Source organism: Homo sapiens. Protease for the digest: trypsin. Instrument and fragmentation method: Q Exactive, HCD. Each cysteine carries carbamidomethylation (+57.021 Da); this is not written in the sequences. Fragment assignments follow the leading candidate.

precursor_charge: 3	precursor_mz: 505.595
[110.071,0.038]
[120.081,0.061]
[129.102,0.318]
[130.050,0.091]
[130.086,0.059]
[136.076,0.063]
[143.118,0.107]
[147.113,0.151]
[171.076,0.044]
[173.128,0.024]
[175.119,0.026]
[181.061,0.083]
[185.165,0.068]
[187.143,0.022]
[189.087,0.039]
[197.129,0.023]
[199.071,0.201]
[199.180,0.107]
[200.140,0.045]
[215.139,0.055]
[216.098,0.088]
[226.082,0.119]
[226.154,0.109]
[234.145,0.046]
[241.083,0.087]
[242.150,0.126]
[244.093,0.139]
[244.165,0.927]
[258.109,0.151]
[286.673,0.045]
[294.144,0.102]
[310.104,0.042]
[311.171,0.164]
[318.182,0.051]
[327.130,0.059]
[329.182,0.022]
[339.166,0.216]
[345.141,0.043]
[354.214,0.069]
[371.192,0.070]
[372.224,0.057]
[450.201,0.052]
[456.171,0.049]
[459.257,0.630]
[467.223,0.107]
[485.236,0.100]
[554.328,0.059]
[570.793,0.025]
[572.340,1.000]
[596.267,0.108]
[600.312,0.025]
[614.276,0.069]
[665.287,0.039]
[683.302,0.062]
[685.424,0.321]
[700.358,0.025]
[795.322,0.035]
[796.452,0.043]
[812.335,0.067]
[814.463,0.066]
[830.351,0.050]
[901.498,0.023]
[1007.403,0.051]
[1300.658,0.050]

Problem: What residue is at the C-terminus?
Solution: Lysine, written K.

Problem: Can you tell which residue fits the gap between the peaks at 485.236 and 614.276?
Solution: The distance between the peaks is 129.040, which fits the residue mass of glutamate (E), 129.043.

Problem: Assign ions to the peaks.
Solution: 147.113 [y1] | 244.165 [y2] | 372.224 [y3] | 459.257 [y4] | 572.340 [y5] | 286.673 [y5^2+] | 685.424 [y6] | 814.463 [y7] | 901.498 [y8] | 244.093 [b2] | 485.236 [b4] | 614.276 [b5] | 830.351 [b7] | 129.102 [y1-H2O] | 130.086 [y1-NH3] | 226.154 [y2-H2O] | 354.214 [y3-H2O] | 554.328 [y5-H2O] | 796.452 [y7-H2O] | 570.793 [y10-H2O^2+] | 226.082 [b2-H2O] | 339.166 [b3-H2O] | 467.223 [b4-H2O] | 596.267 [b5-H2O] | 683.302 [b6-H2O] | 812.335 [b7-H2O] | 216.098 [a2] | 329.182 [a3] | 242.150 [int LQ] | 258.109 [int QE] | 327.130 [int QES-H2O] | 345.141 [int QES] | 371.192 [int LQE]

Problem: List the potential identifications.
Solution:
* ENLQESEILSQPK, probability 99%

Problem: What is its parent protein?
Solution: Partner and localizer of BRCA2 (PALB2, Q86YC2), residues 367 to 379.

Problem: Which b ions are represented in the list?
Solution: b2, b4, b5 and b7.